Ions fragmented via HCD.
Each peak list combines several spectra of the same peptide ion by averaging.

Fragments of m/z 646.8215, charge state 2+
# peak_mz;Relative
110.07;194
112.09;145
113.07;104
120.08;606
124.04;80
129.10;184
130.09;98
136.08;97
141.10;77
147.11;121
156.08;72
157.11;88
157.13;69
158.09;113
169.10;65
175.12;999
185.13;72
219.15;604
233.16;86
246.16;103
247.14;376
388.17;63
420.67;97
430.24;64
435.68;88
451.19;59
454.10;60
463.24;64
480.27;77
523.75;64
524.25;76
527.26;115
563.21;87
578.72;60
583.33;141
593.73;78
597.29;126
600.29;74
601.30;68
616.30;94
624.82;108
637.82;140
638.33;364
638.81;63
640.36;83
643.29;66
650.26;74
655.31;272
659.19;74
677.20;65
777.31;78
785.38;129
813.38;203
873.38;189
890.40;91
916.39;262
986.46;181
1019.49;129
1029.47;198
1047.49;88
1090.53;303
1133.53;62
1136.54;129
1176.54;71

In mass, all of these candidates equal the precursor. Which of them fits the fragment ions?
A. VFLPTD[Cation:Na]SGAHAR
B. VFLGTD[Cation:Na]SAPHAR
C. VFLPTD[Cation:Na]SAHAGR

The answer is B.

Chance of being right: 0.99
Peak assignments:
| m/z | ion |
|---|---|
| 175.12 | y(1) |
| 120.08 | immonium F |
| 219.15 | a(2) |
| 247.14 | b(2) |
| 638.33 | y(6) |
| 655.31 | b(6) |
| 916.39 | y(9)-NH3 |
| 813.38 | b(8) |
| 1029.47 | b(10)-H2O |
| 110.07 | immonium H |
| 112.09 | immonium R-NH3 |
| 637.82 | parent-H2O^2+ |
| 785.38 | a(8) |
| 1019.49 | a(10) |
| 597.29 | y(11)^2+ |
| 158.09 | y(1)-NH3 |
| 246.16 | y(2) |
| 1047.49 | b(10) |
| 157.11 | y(1)-H2O |
| 141.10 | int(AP-CO) |
| 480.27 | y(4) |
| 524.25 | b(10)^2+ |
| 1176.54 | y(11)-NH3 |
| 169.10 | int(AP) |
| 463.24 | y(4)-NH3 |
| 523.75 | y(10)^2+ |
| 388.17 | y(7)^2+ |